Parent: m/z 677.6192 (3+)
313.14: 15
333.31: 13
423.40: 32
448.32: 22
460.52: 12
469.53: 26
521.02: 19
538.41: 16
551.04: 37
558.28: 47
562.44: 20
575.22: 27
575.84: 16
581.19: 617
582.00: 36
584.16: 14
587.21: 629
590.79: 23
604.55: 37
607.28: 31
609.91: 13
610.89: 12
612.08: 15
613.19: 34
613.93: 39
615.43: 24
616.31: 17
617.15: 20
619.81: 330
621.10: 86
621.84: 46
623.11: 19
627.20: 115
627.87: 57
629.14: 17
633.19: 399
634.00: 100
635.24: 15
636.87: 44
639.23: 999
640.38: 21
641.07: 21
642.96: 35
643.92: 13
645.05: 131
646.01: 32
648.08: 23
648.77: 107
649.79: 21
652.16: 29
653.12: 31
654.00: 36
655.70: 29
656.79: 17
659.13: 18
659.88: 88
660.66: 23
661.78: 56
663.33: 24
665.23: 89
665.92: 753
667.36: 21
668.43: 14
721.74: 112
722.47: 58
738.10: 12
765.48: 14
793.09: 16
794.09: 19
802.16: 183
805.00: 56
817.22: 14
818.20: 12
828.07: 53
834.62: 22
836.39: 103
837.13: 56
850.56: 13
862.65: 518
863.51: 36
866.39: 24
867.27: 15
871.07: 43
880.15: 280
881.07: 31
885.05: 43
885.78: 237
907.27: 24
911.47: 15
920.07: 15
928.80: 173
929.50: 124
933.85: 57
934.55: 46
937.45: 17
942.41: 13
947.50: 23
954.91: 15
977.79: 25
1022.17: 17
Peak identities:
866.39: y7+
607.28: y10++ +LYA
665.23: y11++ +D
721.74: y12++ +N
802.16: y13++ +C(+57.02)
885.78: y14++ +S(+79.97)
928.80: y15++ +S
619.81: y15+++
648.77: y16+++ +S
836.39: y14-H3PO4++
880.15: y15-H3PO4++
587.21: y15-H3PO4+++
645.05: precursor-H3PO4+++
867.27: y7+ 13C
Candidate sequences:
1. SSSS(+79.97)C(+57.02)NDLYATVKDFEK 85%
2. SSS(+79.97)SC(+57.02)NDLYATVKDFEK 10%
Positional isomers that this scan does not fully resolve.
Mods: phosphorylation on S4 and carbamidomethylation on C5
Elemental formula: C82H128N21O35PS
Precursor error: +0.9 ppm
Bond coverage: 8 of 16
Protein match: Phosphoprotein associated with glycosphingolipid-enriched microdomains 1 (Pag1, Q3U1F9)
Residues: 348-364
Measured neutral mass: 2029.836 Da

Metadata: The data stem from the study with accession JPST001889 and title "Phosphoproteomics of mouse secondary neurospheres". The sample analysed here came from Mus musculus. Conditions of this sample: material: secondary neurospheres (neural stem cells). The digest was prepared with trypsin. Acquisition instrument: LTQ Orbitrap. The fragment scans are low resolution (about ±0.5 m/z).